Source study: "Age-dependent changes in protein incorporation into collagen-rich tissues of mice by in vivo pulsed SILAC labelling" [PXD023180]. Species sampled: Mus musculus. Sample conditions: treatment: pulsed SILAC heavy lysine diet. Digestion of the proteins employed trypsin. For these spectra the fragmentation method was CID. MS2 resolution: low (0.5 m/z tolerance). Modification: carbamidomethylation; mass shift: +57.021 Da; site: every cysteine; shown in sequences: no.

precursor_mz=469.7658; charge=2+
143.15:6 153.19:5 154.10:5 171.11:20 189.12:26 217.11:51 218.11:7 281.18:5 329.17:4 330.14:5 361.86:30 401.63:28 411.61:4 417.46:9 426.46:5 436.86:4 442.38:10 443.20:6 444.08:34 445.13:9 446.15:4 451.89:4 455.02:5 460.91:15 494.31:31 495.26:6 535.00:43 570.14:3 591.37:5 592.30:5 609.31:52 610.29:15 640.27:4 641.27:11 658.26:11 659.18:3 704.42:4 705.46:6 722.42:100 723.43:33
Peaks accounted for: y1 at 153.19, y2 at 281.18, y5 at 609.31, y6 at 722.42, y6(2+) at 361.86, b2 at 217.11, b3 at 330.14, b4 at 444.08, b6 at 658.26, y5-18 at 591.37, y6-18 at 704.42, y6-17 at 705.46, b6-18 at 640.27, b6-17 at 641.27, a2 at 189.12, p-18(2+) at 460.91, b4 iso1 at 445.13, y5 iso1 at 610.29, b6 iso1 at 659.18, y6 iso1 at 723.43
Interpretation: SEINITQK(+6.02) (speculative) or SENIITQK(+6.02) (speculative)
The order of two neighbouring residues is in doubt.
Measured neutral mass: 937.517 Da